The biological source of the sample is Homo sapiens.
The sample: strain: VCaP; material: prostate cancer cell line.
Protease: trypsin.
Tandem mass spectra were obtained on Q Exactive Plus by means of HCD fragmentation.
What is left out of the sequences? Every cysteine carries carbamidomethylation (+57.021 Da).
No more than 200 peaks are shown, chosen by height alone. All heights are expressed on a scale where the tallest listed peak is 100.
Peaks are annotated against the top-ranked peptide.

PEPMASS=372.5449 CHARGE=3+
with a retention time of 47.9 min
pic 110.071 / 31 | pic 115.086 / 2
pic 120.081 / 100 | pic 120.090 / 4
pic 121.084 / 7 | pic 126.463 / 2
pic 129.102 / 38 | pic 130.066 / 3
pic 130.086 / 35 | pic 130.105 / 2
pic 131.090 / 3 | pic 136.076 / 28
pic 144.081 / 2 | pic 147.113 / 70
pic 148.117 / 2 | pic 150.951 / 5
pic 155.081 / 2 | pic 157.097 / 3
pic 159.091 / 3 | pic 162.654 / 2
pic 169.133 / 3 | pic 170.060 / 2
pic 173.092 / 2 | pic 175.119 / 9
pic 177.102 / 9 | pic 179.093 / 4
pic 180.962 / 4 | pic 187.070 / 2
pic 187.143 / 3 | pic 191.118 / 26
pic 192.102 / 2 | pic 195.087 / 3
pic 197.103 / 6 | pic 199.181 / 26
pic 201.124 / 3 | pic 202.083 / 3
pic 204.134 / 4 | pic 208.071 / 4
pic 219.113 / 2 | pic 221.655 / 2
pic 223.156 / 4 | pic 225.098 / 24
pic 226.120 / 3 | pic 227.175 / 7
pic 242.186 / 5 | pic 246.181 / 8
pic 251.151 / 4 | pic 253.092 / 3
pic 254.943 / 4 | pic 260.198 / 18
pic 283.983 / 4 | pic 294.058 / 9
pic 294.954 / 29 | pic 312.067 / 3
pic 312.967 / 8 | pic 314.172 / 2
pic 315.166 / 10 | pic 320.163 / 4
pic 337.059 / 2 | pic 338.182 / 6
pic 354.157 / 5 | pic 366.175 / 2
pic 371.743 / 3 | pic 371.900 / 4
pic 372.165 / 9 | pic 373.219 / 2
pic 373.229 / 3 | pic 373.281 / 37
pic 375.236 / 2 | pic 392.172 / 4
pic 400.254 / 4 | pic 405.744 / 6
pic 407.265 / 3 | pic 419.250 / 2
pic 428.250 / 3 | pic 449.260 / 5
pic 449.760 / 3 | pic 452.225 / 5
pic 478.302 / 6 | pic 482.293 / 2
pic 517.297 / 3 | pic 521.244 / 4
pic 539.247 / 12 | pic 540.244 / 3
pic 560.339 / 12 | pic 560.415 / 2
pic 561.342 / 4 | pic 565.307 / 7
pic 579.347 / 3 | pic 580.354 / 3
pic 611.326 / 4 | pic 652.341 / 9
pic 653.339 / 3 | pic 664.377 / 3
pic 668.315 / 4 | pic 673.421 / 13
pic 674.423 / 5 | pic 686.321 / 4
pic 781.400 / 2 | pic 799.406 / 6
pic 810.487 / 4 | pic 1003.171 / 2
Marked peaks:
mz,ion
110.071,imm H
120.081,imm F
121.084,imm F iso1
129.102,y1-18
130.086,y1-17
130.105,y1-18 iso1
131.090,y1-17 iso1
147.113,y1
148.117,y1 iso1
191.118,a2
197.103,internal SH-28
201.124,internal LS
202.083,internal SN
219.113,b2
223.156,internal HL-28
225.098,internal SH
246.181,y2
251.151,internal HL
315.166,internal LSN
338.182,internal SHL
354.157,internal FSH-18
372.165,internal FSH
405.744,y7^2
428.250,internal LSNL
449.260,y8^2
449.760,y8^2 iso1
452.225,internal HLSN
560.339,y5
561.342,y5 iso1
673.421,y6
674.423,y6 iso1
810.487,y7
Assignment: AFSHLSNLVK
How sure: very high
Error: -0.6 ppm; Protein match: Zinc finger protein 614 (ZNF614, Q8N883); Protein positions: 547-556; Observed mass: 1114.613 Da